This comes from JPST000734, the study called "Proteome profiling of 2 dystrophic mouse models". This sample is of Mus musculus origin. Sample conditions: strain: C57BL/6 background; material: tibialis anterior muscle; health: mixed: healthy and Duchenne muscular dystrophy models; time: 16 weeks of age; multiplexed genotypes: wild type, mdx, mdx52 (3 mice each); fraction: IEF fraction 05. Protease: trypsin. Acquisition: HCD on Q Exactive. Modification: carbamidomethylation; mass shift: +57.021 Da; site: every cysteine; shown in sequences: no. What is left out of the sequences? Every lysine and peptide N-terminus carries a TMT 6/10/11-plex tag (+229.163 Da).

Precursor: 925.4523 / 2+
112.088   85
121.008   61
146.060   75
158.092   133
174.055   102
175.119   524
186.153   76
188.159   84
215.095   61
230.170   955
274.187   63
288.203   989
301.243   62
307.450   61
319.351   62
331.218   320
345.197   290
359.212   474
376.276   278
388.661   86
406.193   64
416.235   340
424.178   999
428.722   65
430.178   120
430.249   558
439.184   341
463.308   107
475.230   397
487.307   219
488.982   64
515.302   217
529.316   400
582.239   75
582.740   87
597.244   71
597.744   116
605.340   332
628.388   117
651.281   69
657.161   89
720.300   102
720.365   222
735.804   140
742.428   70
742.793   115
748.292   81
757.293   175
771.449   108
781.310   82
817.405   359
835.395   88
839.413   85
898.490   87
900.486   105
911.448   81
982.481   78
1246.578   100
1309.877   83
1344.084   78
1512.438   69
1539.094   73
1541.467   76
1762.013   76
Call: EAVLEEDDDLW(diox)VR
Conf.: 90%
PTMs: dioxidation on W11 | Calculated monoisotopic mass: 1848.8944 Da | Error: -2.4 ppm | Cleavages seen: 10 of 12 | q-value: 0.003 | Species: Mus musculus | Observed mass: 1848.890 Da
Fragment ions: 175.119 = y1; 274.187 = y2; 605.340 = y4; 720.365 = y5; 835.395 = y6; 359.212 = b1; 430.249 = b2; 529.316 = b3; 771.449 = b5; 900.486 = b6; 158.092 = y1-NH3; 475.230 = y3-NH3; 331.218 = a1; 112.088 = immonium R-NH3; 230.170 = tag ion